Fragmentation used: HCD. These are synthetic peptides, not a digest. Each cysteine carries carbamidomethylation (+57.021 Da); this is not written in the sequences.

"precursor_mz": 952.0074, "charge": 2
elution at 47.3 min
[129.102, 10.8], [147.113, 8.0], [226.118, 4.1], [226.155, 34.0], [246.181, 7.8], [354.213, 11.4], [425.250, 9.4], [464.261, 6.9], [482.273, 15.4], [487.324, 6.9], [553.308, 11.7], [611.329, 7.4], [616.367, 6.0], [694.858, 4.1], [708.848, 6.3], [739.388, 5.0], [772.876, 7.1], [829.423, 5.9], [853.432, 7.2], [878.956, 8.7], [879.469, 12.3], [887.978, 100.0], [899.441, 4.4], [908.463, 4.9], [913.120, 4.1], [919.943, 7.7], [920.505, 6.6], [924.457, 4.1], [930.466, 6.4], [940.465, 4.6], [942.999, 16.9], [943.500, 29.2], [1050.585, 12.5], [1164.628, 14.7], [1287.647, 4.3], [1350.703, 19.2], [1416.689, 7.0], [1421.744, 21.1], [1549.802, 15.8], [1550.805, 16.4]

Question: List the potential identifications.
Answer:
* GAPKQAWNSSFLEQLVK [0.99]

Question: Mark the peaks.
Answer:
* 887.978 = y15++
* 226.155 = internal PK
* 943.500 = p-NH3++
* 1421.744 = y12
* 1350.703 = y11
* 942.999 = p-H2O++
* 1550.805 = y13 isotope
* 1549.802 = y13
* 482.273 = b5
* 1164.628 = y10
* 1050.585 = y9
* 879.469 = y15-NH3++
* 553.308 = b6
* 354.213 = b4
* 129.102 = y1-H2O
* 425.250 = internal APKQ
* 878.956 = b16++
* 147.113 = y1
* 246.181 = y2
* 611.329 = internal PKQAW
* 853.432 = b8
* 772.876 = b14++
* 1416.689 = b13
* 464.261 = b5-H2O
* 487.324 = y4
* 708.848 = b13++
* 616.367 = y5
* 829.423 = b15++
* 739.388 = b7
* 940.465 = b9
* 1287.647 = b12
* 226.118 = b3

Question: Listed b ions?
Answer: b3, b4, b5, b6, b7, b8, b9, b12, b13, b14, b15 and b16.